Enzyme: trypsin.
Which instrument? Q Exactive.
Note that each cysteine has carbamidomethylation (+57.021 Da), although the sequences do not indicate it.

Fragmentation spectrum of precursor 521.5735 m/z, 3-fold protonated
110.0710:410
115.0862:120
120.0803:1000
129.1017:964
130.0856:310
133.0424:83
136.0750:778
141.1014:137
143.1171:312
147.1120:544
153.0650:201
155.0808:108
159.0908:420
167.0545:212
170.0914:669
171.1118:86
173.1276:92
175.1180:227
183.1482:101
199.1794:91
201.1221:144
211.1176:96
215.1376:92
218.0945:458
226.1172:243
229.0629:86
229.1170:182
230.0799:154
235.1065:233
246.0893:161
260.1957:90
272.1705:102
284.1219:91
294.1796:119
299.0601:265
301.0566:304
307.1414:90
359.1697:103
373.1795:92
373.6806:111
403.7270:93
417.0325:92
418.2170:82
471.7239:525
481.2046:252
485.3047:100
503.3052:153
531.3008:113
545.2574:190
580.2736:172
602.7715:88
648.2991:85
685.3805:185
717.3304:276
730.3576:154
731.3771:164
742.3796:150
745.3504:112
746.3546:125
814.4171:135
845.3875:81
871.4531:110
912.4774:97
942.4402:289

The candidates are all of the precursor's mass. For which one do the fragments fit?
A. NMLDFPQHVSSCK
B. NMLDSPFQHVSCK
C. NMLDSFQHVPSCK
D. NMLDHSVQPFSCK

A, NMLDFPQHVSSCK.

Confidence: 99%
Peak labels: imm. F = 120.0803; y1-H2O = 129.1017; y1 = 147.1120; y8^2+ = 471.7239; a2 = 218.0945; imm. H = 110.0710; y1-NH3 = 130.0856; y8 = 942.4402; y6 = 717.3304; y4 = 481.2046; y9^2+ = 545.2574; y5 = 580.2736; b2 = 246.0893; b3 = 359.1697; y2 = 307.1414; y10^2+ = 602.7715; b2-NH3 = 229.0629; imm. C(cam) = 133.0424; y7 = 845.3875